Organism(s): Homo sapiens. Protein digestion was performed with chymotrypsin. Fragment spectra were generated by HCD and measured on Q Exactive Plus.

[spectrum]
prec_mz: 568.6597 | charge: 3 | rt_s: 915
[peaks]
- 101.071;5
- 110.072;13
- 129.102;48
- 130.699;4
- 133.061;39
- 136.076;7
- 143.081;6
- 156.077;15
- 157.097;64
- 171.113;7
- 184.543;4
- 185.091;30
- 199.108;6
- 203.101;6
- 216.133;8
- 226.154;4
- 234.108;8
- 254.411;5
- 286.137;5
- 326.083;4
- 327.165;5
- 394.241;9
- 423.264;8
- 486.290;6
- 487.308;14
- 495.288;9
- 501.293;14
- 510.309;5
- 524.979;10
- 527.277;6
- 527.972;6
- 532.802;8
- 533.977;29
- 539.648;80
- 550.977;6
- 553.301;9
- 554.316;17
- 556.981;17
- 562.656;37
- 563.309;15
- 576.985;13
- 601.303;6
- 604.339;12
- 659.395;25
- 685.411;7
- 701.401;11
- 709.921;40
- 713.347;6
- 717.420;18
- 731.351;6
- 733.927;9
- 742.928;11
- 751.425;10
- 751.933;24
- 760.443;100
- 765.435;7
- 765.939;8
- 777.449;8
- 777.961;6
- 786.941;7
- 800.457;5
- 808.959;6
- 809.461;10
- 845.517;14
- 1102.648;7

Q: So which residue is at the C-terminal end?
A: Asparagine, symbol N.

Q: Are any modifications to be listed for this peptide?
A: No.

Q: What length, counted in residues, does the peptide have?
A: The peptide has 15 residues.

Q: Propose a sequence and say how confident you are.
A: SPTTSKEKKIRITTN - 0.99

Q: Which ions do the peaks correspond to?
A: 133.061 is y(1), 234.108 is y(2), 604.339 is y(5), 717.420 is y(6), 845.517 is y(7), 423.264 is y(7)^2+, 487.308 is y(8)^2+, 1102.648 is y(9), 659.395 is y(11)^2+, 709.921 is y(12)^2+, 760.443 is y(13)^2+, 808.959 is y(14)^2+, 539.648 is y(14)^3+, 185.091 is b(2), 286.137 is b(3), 731.351 is b(7), 685.411 is b(12)^2+, 701.401 is y(12)-NH3^2+, 751.425 is y(13)-H2O^2+, 751.933 is y(13)-NH3^2+, 800.457 is y(14)-NH3^2+, 713.347 is b(7)-H2O, 777.449 is b(14)-H2O^2+, 157.097 is a(2), 562.656 is parent-H2O^3+, 171.113 is internal PT-CO, 199.108 is internal PT, 203.101 is internal TT, 216.133 is internal SK, 809.461 is y(14)^2+ isotope